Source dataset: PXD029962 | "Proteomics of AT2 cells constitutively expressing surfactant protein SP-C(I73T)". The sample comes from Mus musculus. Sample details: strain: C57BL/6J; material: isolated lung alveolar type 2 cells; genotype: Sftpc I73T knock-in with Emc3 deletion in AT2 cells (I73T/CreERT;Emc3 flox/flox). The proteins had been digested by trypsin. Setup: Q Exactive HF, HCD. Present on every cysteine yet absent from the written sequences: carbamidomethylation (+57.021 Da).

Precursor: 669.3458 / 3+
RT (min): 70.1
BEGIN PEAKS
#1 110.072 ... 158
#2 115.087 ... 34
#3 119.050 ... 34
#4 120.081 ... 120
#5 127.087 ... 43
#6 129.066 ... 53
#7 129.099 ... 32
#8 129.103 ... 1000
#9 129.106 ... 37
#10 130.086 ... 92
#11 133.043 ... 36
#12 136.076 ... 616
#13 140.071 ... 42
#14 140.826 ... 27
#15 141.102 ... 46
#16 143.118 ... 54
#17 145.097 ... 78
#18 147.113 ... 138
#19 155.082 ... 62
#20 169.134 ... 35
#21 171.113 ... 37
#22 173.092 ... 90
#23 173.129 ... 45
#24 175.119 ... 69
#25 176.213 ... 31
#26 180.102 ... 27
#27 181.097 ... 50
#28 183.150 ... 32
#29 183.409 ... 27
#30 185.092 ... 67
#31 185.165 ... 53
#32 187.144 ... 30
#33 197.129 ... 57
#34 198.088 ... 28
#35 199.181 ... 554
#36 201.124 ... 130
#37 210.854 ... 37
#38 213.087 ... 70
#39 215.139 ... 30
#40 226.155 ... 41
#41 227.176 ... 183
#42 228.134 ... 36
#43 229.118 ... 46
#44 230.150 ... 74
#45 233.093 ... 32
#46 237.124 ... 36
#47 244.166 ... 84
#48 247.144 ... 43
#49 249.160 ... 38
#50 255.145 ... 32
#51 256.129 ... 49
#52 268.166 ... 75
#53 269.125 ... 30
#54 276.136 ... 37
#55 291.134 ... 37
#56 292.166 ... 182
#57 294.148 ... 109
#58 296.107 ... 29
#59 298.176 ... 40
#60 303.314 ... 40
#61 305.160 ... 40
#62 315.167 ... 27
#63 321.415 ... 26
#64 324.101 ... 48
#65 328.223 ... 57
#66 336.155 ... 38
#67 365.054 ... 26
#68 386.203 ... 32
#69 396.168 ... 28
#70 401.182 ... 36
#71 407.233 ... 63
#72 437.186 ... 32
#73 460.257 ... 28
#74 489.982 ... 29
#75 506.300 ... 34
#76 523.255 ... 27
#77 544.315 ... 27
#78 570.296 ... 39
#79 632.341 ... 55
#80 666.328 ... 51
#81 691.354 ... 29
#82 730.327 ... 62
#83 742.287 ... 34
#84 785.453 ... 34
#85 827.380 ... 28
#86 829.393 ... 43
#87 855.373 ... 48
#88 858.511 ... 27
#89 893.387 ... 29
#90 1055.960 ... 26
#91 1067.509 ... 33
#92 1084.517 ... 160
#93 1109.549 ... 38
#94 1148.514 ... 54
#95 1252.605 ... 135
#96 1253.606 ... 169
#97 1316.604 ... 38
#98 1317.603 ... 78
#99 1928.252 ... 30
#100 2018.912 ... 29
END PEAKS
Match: LLTAYKPAPGTYCYIM[+15.9949]K - 0.99
Elemental formula: C93H144N20O25S2
Theoretical neutral mass: 2005.0053 Da
Precursor mass error: +5.1 ppm
Matched intensity: 55%
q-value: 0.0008
Organism: Mus musculus
Observed mass: 2005.016 Da
Order not fixed by the main ion series: A4-K6, P7-A8, P9-T11
Assigned peaks:
129.103  y1-H2O
130.086  y1-NH3
133.043  imm(C(cam))
136.076  imm(Y)
147.113  y1
199.181  a2
227.176  b2
230.150  y2-CH4SO
256.129  internal PGT
276.136  y2-H2O
294.148  y2
328.223  b3
336.155  internal TAY
407.233  y3
437.186  internal CYI
460.257  internal AYKP
506.300  y4-CH4SO
544.315  b5-H2O
570.296  y4
666.328  y5-CH4SO
730.327  y5
742.287  internal PGTYCY
829.393  y6-CH4SO
858.511  b8
893.387  y6
1084.517  y9-CH4SO
1148.514  y9
1252.605  y11-CH4SO
1253.606  y11-CH4SO iso1
1316.604  y11